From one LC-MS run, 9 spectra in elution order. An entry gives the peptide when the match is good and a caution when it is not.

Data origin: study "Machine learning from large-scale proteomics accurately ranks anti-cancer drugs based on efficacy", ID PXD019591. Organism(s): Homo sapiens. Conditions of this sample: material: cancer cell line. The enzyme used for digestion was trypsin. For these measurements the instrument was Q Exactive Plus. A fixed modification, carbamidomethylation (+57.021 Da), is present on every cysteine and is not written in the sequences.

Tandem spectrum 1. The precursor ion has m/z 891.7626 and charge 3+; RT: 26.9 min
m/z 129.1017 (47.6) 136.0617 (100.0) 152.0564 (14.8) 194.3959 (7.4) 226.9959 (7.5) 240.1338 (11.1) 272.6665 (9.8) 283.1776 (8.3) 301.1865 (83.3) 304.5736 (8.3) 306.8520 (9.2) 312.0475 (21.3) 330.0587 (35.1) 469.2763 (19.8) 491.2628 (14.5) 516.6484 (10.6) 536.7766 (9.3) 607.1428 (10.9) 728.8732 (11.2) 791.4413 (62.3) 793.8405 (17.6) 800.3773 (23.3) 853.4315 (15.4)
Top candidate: KETTSGTSTEPVKNSS(ph)PAPPQPAPGK
Reliability: doubtful, 30%
Competing matches: KETTSGTSTEPVKNS(ph)SPAPPQPAPGK [doubtful, 10%]; another sequence or form [tentative, 60%]
Peak annotations (best match):
m/z 129.1017 (47.6)(y1-H2O) 136.0617 (100.0)(unassigned) 152.0564 (14.8)(unassigned) 194.3959 (7.4)(unassigned) 226.9959 (7.5)(unassigned) 240.1338 (11.1)(b2-H2O) 272.6665 (9.8)(unassigned) 283.1776 (8.3)(y3-H2O) 301.1865 (83.3)(y3) 304.5736 (8.3)(unassigned) 306.8520 (9.2)(unassigned) 312.0475 (21.3)(unassigned) 330.0587 (35.1)(unassigned) 469.2763 (19.8)(y5) 491.2628 (14.5)(PAPPQ internal) 516.6484 (10.6)(unassigned) 536.7766 (9.3)(unassigned) 607.1428 (10.9)(unassigned) 728.8732 (11.2)(unassigned) 791.4413 (62.3)(y8) 793.8405 (17.6)(unassigned) 800.3773 (23.3)(unassigned) 853.4315 (15.4)(unassigned)

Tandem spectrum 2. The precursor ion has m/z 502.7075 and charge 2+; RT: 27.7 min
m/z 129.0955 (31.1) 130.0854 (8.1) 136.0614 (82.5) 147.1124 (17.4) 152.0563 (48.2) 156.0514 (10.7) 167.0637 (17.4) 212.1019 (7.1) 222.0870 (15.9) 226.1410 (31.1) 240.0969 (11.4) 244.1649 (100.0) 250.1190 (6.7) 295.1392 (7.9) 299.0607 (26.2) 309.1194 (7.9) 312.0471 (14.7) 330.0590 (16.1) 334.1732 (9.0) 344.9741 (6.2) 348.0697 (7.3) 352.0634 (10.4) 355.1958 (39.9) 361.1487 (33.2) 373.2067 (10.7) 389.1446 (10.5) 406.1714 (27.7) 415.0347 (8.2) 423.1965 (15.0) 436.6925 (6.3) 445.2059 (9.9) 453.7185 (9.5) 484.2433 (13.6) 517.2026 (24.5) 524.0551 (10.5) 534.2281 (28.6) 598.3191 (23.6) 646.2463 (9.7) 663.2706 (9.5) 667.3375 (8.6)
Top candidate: (pyro)-QQS(ph)PQEPK
Reliability: confident, 99%
Competing matches: n/a
Peak annotations:
m/z 129.0955 (31.1)(unassigned) 130.0854 (8.1)(y1-NH3) 136.0614 (82.5)(unassigned) 147.1124 (17.4)(y1) 152.0563 (48.2)(unassigned) 156.0514 (10.7)(unassigned) 167.0637 (17.4)(unassigned) 212.1019 (7.1)(a2) 222.0870 (15.9)(b2-H2O) 226.1410 (31.1)(unassigned) 240.0969 (11.4)(b2) 244.1649 (100.0)(y2) 250.1190 (6.7)(unassigned) 295.1392 (7.9)(unassigned) 299.0607 (26.2)(unassigned) 309.1194 (7.9)(b3-H3PO4) 312.0471 (14.7)(unassigned) 330.0590 (16.1)(unassigned) 334.1732 (9.0)(y6-H3PO4++) 344.9741 (6.2)(unassigned) 348.0697 (7.3)(unassigned) 352.0634 (10.4)(unassigned) 355.1958 (39.9)(y3-H2O) 361.1487 (33.2)(unassigned) 373.2067 (10.7)(y3) 389.1446 (10.5)(unassigned) 406.1714 (27.7)(b4-H3PO4) 415.0347 (8.2)(unassigned) 423.1965 (15.0)(unassigned) 436.6925 (6.3)(unassigned) 445.2059 (9.9)(unassigned) 453.7185 (9.5)(precursor-H3PO4++) 484.2433 (13.6)(y4-NH3) 517.2026 (24.5)(unassigned) 524.0551 (10.5)(unassigned) 534.2281 (28.6)(b5-H3PO4) 598.3191 (23.6)(y5) 646.2463 (9.7)(unassigned) 663.2706 (9.5)(b6-H3PO4) 667.3375 (8.6)(y6-H3PO4)

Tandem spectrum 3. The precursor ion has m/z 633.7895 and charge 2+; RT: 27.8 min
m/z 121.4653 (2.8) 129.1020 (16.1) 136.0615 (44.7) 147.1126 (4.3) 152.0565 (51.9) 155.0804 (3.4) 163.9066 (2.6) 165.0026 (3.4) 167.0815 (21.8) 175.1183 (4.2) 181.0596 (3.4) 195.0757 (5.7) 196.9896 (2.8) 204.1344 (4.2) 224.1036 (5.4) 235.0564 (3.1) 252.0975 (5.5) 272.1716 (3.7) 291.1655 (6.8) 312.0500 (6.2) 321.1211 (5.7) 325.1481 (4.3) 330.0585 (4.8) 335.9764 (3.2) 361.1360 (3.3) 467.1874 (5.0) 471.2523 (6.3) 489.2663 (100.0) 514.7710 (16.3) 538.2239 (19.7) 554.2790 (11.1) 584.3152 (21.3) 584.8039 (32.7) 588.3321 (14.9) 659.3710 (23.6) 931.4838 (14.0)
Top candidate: AS(ph)PGSQAVPTSGK
Reliability: confident, 99%
Competing matches: n/a
Peak annotations:
m/z 121.4653 (2.8)(unassigned) 129.1020 (16.1)(y1-H2O) 136.0615 (44.7)(unassigned) 147.1126 (4.3)(y1) 152.0565 (51.9)(unassigned) 155.0804 (3.4)(PG internal) 163.9066 (2.6)(unassigned) 165.0026 (3.4)(unassigned) 167.0815 (21.8)(unassigned) 175.1183 (4.2)(unassigned) 181.0596 (3.4)(unassigned) 195.0757 (5.7)(unassigned) 196.9896 (2.8)(unassigned) 204.1344 (4.2)(y2) 224.1036 (5.4)(unassigned) 235.0564 (3.1)(unassigned) 252.0975 (5.5)(unassigned) 272.1716 (3.7)(unassigned) 291.1655 (6.8)(y3) 312.0500 (6.2)(unassigned) 321.1211 (5.7)(unassigned) 325.1481 (4.3)(unassigned) 330.0585 (4.8)(unassigned) 335.9764 (3.2)(unassigned) 361.1360 (3.3)(unassigned) 467.1874 (5.0)(unassigned) 471.2523 (6.3)(y5-H2O) 489.2663 (100.0)(y5) 514.7710 (16.3)(y11++) 538.2239 (19.7)(unassigned) 554.2790 (11.1)(unassigned) 584.3152 (21.3)(unassigned) 584.8039 (32.7)(precursor-H3PO4++) 588.3321 (14.9)(y6) 659.3710 (23.6)(y7) 931.4838 (14.0)(y10)

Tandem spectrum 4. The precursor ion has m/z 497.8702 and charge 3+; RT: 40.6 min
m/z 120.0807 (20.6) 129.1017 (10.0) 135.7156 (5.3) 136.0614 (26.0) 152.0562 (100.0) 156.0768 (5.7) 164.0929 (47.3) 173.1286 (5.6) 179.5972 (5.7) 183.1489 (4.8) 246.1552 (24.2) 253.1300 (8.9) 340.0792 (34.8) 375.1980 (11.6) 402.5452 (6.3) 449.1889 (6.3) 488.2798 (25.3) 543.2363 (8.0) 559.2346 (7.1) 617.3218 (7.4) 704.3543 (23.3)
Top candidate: RMS(ph)ADM(ox)SEIEAR
Reliability: leaning, 65%
Competing matches: RM(ox)S(ph)ADMSEIEAR [doubtful, 35%]
Peak annotations (best match):
m/z 120.0807 (20.6)(unassigned) 129.1017 (10.0)(unassigned) 135.7156 (5.3)(unassigned) 136.0614 (26.0)(unassigned) 152.0562 (100.0)(unassigned) 156.0768 (5.7)(unassigned) 164.0929 (47.3)(unassigned) 173.1286 (5.6)(unassigned) 179.5972 (5.7)(unassigned) 183.1489 (4.8)(unassigned) 246.1552 (24.2)(y2) 253.1300 (8.9)(unassigned) 340.0792 (34.8)(unassigned) 375.1980 (11.6)(y3) 402.5452 (6.3)(unassigned) 449.1889 (6.3)(unassigned) 488.2798 (25.3)(y4) 543.2363 (8.0)(b5-H3PO4) 559.2346 (7.1)(unassigned) 617.3218 (7.4)(y5) 704.3543 (23.3)(y6)

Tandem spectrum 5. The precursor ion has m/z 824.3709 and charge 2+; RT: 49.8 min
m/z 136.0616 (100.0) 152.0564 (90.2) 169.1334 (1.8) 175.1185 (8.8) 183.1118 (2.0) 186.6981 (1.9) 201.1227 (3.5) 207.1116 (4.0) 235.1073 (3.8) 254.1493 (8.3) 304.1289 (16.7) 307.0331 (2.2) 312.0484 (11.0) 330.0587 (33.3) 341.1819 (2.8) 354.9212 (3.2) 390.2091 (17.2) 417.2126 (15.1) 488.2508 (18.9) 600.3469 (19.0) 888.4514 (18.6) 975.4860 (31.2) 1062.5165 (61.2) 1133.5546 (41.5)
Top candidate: SFS(ph)LASSSNSPISQR
Reliability: fairly confident, 90%
Competing matches: S(ph)FSLASSSNSPISQR [doubtful, 5%]
Peak annotations (best match):
m/z 136.0616 (100.0)(unassigned) 152.0564 (90.2)(unassigned) 169.1334 (1.8)(unassigned) 175.1185 (8.8)(y1) 183.1118 (2.0)(IS-H2O internal) 186.6981 (1.9)(unassigned) 201.1227 (3.5)(IS internal) 207.1116 (4.0)(a2) 235.1073 (3.8)(b2) 254.1493 (8.3)(unassigned) 304.1289 (16.7)(b3-H3PO4) 307.0331 (2.2)(unassigned) 312.0484 (11.0)(unassigned) 330.0587 (33.3)(unassigned) 341.1819 (2.8)(unassigned) 354.9212 (3.2)(unassigned) 390.2091 (17.2)(y3) 417.2126 (15.1)(b4-H3PO4) 488.2508 (18.9)(y9++) 600.3469 (19.0)(y5) 888.4514 (18.6)(y8) 975.4860 (31.2)(y9) 1062.5165 (61.2)(y10) 1133.5546 (41.5)(y11)

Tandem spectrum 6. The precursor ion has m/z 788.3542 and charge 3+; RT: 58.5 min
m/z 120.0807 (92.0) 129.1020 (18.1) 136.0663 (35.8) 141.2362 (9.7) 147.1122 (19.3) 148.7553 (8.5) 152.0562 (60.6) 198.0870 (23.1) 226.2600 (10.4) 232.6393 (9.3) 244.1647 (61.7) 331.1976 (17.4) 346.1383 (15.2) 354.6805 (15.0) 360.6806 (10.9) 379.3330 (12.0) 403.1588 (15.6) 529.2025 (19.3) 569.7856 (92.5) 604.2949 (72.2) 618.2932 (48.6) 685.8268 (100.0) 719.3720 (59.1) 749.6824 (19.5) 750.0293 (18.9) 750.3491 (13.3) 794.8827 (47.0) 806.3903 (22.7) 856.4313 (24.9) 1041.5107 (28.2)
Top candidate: QSFGGSLFAYS(ph)PGGAHGMLSSPK
Reliability: fairly confident, 90%
Competing matches: n/a
Peak annotations:
m/z 120.0807 (92.0)(immonium F) 129.1020 (18.1)(y1-H2O) 136.0663 (35.8)(unassigned) 141.2362 (9.7)(unassigned) 147.1122 (19.3)(y1) 148.7553 (8.5)(unassigned) 152.0562 (60.6)(unassigned) 198.0870 (23.1)(b2-H2O) 226.2600 (10.4)(unassigned) 232.6393 (9.3)(unassigned) 244.1647 (61.7)(y2) 331.1976 (17.4)(y3) 346.1383 (15.2)(b3-NH3) 354.6805 (15.0)(unassigned) 360.6806 (10.9)(unassigned) 379.3330 (12.0)(unassigned) 403.1588 (15.6)(b4-NH3) 529.2025 (19.3)(unassigned) 569.7856 (92.5)(y12++) 604.2949 (72.2)(y13-H3PO4++) 618.2932 (48.6)(unassigned) 685.8268 (100.0)(y14-H3PO4++) 719.3720 (59.1)(y7) 749.6824 (19.5)(unassigned) 750.0293 (18.9)(unassigned) 750.3491 (13.3)(unassigned) 794.8827 (47.0)(y16-H3PO4++) 806.3903 (22.7)(unassigned) 856.4313 (24.9)(y8) 1041.5107 (28.2)(y11)

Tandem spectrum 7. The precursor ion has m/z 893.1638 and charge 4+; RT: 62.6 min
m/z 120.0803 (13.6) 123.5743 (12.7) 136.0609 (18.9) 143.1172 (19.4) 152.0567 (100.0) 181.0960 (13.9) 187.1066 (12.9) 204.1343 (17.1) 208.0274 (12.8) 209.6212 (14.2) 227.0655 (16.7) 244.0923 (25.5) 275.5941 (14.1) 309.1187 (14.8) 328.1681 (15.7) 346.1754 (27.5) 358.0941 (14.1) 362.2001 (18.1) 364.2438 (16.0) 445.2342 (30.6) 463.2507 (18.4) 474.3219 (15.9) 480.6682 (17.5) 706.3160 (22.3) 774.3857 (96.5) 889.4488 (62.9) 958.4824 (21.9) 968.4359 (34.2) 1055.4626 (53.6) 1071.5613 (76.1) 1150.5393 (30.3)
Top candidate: GISEDSHLESLQDVGQSAAPTFMIS(ph)PETVTGTGK
Reliability: fairly confident, 90%
Competing matches: n/a
Peak annotations:
m/z 120.0803 (13.6)(immonium F) 123.5743 (12.7)(unassigned) 136.0609 (18.9)(unassigned) 143.1172 (19.4)(a2) 152.0567 (100.0)(unassigned) 181.0960 (13.9)(unassigned) 187.1066 (12.9)(y2-NH3) 204.1343 (17.1)(y2) 208.0274 (12.8)(unassigned) 209.6212 (14.2)(unassigned) 227.0655 (16.7)(unassigned) 244.0923 (25.5)(QD internal) 275.5941 (14.1)(unassigned) 309.1187 (14.8)(unassigned) 328.1681 (15.7)(unassigned) 346.1754 (27.5)(PTF internal) 358.0941 (14.1)(unassigned) 362.2001 (18.1)(y4) 364.2438 (16.0)(unassigned) 445.2342 (30.6)(y9++) 463.2507 (18.4)(y5) 474.3219 (15.9)(unassigned) 480.6682 (17.5)(unassigned) 706.3160 (22.3)(b13++) 774.3857 (96.5)(y8-H2O) 889.4488 (62.9)(y9) 958.4824 (21.9)(y10-H3PO4) 968.4359 (34.2)(b9) 1055.4626 (53.6)(b10) 1071.5613 (76.1)(y11-H3PO4) 1150.5393 (30.3)(b11-H2O)

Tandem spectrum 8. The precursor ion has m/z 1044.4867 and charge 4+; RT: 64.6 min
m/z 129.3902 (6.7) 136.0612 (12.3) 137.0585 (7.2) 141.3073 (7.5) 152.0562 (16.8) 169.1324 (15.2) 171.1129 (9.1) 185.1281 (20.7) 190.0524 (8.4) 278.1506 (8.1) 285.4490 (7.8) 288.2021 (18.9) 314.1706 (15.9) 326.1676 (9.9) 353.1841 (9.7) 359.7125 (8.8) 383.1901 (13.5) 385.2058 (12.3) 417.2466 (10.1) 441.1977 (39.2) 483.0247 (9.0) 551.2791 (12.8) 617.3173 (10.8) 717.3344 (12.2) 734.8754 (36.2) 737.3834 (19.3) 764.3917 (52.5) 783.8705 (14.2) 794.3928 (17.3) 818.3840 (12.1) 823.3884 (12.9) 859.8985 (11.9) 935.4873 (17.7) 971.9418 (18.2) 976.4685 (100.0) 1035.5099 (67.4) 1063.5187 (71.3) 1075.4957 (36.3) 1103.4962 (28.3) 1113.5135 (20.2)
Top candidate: LAEAPSPAPTPSPTPVEDLGPQTSTS(ph)PGRLS(ph)PDFAEELR
Reliability: tentative, 50%
Competing matches: LAEAPSPAPTPSPT(ph)PVEDLGPQTSTSPGRLS(ph)PDFAEELR [doubtful, 20%]; LAEAPSPAPTPS(ph)PTPVEDLGPQTSTSPGRLS(ph)PDFAEELR [doubtful, 10%]; another sequence or form [doubtful, 20%]
Peak annotations (best match):
m/z 129.3902 (6.7)(unassigned) 136.0612 (12.3)(unassigned) 137.0585 (7.2)(unassigned) 141.3073 (7.5)(unassigned) 152.0562 (16.8)(unassigned) 169.1324 (15.2)(unassigned) 171.1129 (9.1)(LG internal) 185.1281 (20.7)(b2) 190.0524 (8.4)(unassigned) 278.1506 (8.1)(unassigned) 285.4490 (7.8)(unassigned) 288.2021 (18.9)(y2) 314.1706 (15.9)(b3) 326.1676 (9.9)(PVE internal) 353.1841 (9.7)(APSP internal) 359.7125 (8.8)(unassigned) 383.1901 (13.5)(PTPS internal) 385.2058 (12.3)(b4) 417.2466 (10.1)(y3) 441.1977 (39.2)(PVED internal) 483.0247 (9.0)(unassigned) 551.2791 (12.8)(b6-H2O) 617.3173 (10.8)(y5) 717.3344 (12.2)(unassigned) 734.8754 (36.2)(y13-H3PO4++) 737.3834 (19.3)(b8) 764.3917 (52.5)(y6) 783.8705 (14.2)(y13++) 794.3928 (17.3)(unassigned) 818.3840 (12.1)(y14-H3PO4++) 823.3884 (12.9)(unassigned) 859.8985 (11.9)(unassigned) 935.4873 (17.7)(b10) 971.9418 (18.2)(unassigned) 976.4685 (100.0)(y8) 1035.5099 (67.4)(unassigned) 1063.5187 (71.3)(unassigned) 1075.4957 (36.3)(y19-H3PO4++) 1103.4962 (28.3)(unassigned) 1113.5135 (20.2)(unassigned)

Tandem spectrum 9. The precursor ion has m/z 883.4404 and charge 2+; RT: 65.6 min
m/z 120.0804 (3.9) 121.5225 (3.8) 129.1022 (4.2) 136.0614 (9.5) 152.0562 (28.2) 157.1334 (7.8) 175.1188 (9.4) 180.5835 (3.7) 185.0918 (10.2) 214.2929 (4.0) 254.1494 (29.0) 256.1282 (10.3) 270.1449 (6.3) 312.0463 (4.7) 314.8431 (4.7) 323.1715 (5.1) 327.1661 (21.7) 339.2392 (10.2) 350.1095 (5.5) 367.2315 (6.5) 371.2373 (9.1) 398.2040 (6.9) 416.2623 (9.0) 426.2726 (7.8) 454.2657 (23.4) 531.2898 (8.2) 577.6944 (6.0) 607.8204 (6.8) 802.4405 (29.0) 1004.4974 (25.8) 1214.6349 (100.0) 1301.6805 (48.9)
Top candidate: ALS(ph)ISPLSDASLDLQR
Reliability: fairly confident, 85%
Competing matches: ALSIS(ph)PLSDASLDLQR [doubtful, 10%]
Peak annotations (best match):
m/z 120.0804 (3.9)(unassigned) 121.5225 (3.8)(unassigned) 129.1022 (4.2)(unassigned) 136.0614 (9.5)(unassigned) 152.0562 (28.2)(unassigned) 157.1334 (7.8)(a2) 175.1188 (9.4)(y1) 180.5835 (3.7)(unassigned) 185.0918 (10.2)(SP internal) 214.2929 (4.0)(unassigned) 254.1494 (29.0)(b3-H3PO4) 256.1282 (10.3)(unassigned) 270.1449 (6.3)(unassigned) 312.0463 (4.7)(unassigned) 314.8431 (4.7)(unassigned) 323.1715 (5.1)(unassigned) 327.1661 (21.7)(unassigned) 339.2392 (10.2)(unassigned) 350.1095 (5.5)(unassigned) 367.2315 (6.5)(b4-H3PO4) 371.2373 (9.1)(unassigned) 398.2040 (6.9)(unassigned) 416.2623 (9.0)(y3) 426.2726 (7.8)(unassigned) 454.2657 (23.4)(b5-H3PO4) 531.2898 (8.2)(y4) 577.6944 (6.0)(unassigned) 607.8204 (6.8)(y11++) 802.4405 (29.0)(y7) 1004.4974 (25.8)(y9) 1214.6349 (100.0)(y11) 1301.6805 (48.9)(y12)